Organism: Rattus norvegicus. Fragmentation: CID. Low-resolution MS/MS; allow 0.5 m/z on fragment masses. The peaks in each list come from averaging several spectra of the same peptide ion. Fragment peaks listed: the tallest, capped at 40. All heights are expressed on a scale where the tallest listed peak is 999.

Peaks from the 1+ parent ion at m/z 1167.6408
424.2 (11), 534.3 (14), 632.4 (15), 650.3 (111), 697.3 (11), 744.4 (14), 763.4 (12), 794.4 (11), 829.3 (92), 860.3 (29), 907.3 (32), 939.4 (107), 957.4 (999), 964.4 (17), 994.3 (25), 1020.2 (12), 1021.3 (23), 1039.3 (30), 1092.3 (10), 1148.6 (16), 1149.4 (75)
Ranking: {"PLPPLPEYGGK": 0.99}
Chemical formula: C56H86N12O15 | Monoisotopic mass: 1166.6336 Da | Intensity explained: 81% | Bond coverage: 4 of 10 | Source protein: ATP synthase peripheral stalk subunit b, mitochondrial (Atp5pb, P19511) | Stretches of unproven order: P1-L2, P4-L5, P6-Y8, G9-K11
Fragment annotation:
650.3 → y6
860.3 → y8
957.4 → y9
907.3 → b8
939.4 → y9-H2O
1149.4 → precursor-H2O